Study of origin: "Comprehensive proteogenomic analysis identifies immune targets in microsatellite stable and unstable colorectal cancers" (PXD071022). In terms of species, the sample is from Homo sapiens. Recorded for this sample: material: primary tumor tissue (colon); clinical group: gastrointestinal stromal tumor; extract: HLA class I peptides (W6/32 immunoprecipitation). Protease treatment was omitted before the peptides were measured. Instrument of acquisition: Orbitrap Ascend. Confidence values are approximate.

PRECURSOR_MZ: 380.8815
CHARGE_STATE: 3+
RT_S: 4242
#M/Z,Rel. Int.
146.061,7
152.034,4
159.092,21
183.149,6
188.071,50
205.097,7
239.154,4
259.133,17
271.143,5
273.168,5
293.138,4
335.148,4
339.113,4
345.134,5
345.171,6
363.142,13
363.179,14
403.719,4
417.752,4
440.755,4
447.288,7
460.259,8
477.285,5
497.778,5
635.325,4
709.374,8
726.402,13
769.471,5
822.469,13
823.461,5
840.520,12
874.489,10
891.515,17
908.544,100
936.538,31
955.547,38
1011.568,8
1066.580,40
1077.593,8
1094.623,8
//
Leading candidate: GQDRIRPLW
Est. probability: 0.99
Precursor error: +2.4 ppm
Explained intensity: 54%
Bonds covered: 5 of 8
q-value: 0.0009
Organism: Homo sapiens
Neutral mass: 1139.623 Da
Residues the ladder does not order: G1-Q2, R4-R6
Interpreted peaks: 159.092 Imm-W, 205.097 y1, 403.719 b7-NH3++, 460.259 b8-NH3++, 709.374 b6-NH3, 726.402 b6, 823.461 b7, 840.520 y6, 908.544 a8, 936.538 b8, 955.547 y7, 1066.580 y8-NH3